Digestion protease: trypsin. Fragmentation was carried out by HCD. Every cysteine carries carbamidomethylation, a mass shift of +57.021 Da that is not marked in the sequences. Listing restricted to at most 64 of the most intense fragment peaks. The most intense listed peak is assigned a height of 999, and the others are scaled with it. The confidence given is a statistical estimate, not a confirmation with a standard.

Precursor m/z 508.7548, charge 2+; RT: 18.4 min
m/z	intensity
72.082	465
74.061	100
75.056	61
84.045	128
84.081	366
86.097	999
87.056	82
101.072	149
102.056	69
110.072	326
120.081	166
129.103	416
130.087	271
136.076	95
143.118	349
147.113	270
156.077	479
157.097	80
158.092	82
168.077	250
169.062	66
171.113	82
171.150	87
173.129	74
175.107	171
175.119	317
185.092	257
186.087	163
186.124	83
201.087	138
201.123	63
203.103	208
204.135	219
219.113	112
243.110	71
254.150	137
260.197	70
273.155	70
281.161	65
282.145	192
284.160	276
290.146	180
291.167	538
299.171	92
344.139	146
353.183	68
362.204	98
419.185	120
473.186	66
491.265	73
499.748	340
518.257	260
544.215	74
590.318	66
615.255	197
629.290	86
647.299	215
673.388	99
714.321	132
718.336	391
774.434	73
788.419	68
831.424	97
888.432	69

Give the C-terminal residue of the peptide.
R = arginine.

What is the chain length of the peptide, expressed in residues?
Number of residues: 9.

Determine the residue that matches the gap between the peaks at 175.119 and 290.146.
Subtraction gives 115.027, which matches the residue mass of aspartate (D) (115.027).

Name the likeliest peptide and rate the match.
QGIAEVEDR [confident, 99%]

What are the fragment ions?
72.08 -> Imm-V, 84.05 -> Imm-E-H2O, 86.10 -> Imm-L/I, 101.07 -> a1, 102.06 -> Imm-E, 158.09 -> a2, 168.08 -> b2-H2O, 169.06 -> b2-NH3, 175.12 -> y1, 186.09 -> b2, 281.16 -> b3-H2O, 282.15 -> b3-NH3, 290.15 -> y2, 299.17 -> b3, 353.18 -> b4-NH3, 419.19 -> y3, 473.19 -> EVED internal, 499.75 -> prec-H2O^2, 518.26 -> y4, 629.29 -> y5-H2O, 647.30 -> y5, 718.34 -> y6, 831.42 -> y7, 888.43 -> y8

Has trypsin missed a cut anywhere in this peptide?
No, none.

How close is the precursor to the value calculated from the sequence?
m/z calculated: 508.7540. Resulting error: +1.6 ppm.

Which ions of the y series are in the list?
y1, y2, y3, y4, y5, y6, y7 and y8.